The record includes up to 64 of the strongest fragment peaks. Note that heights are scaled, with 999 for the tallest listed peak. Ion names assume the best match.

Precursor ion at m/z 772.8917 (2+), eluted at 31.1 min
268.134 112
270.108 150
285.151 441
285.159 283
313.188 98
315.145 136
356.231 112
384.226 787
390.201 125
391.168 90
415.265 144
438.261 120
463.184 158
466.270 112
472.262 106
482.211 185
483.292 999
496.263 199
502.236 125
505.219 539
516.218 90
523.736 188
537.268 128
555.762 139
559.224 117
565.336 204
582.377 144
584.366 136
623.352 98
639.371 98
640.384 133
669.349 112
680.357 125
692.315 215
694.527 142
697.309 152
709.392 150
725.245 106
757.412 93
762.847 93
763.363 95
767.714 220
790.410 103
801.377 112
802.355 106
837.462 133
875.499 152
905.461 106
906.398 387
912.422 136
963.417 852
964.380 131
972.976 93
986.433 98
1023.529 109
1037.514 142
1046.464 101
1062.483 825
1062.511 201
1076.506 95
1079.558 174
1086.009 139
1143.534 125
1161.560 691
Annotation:
  505.219 y5
  906.398 y8 +SQW
  963.417 y9 +G
  482.211 y9++
  1062.483 y10 +V
  1161.560 y11 +V
  680.357 y13++ +VV
  285.159 b3 +ANV
  384.226 b4 +V
  483.292 b5 +V
  639.371 b7 +VG
  1143.534 y11-H2O
  268.134 b3-NH3
  466.270 b5-NH3
  565.336 b6-NH3
  709.392 b8-NH3
  837.462 b9-NH3
  1023.529 b10-NH3
  1079.558 b11-H2O
  356.231 a4
  313.188 int. NVV
  315.145 int. QW
Suggested sequence: ANVVVVGSQWGDEGK [0.98]
Error: +3.7 ppm
Backbone bonds with an ion: 7 of 14
Organism: Brucella abortus
Order not shown by the fragments: A1-N2, S8-W10, G11-K15

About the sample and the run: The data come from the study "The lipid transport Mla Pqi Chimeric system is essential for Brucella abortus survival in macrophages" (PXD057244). The sample was obtained from Brucella abortus. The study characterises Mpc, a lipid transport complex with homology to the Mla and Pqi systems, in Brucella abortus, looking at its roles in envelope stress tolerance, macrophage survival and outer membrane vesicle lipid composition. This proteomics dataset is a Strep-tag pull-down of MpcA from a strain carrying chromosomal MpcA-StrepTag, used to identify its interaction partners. Sample details: material: cell lysate; extract: Strep-tag affinity pull-down of MpcA (MagStrep XT beads). Enzymatic digestion was performed using trypsin. MS instrument: timsTOF Pro.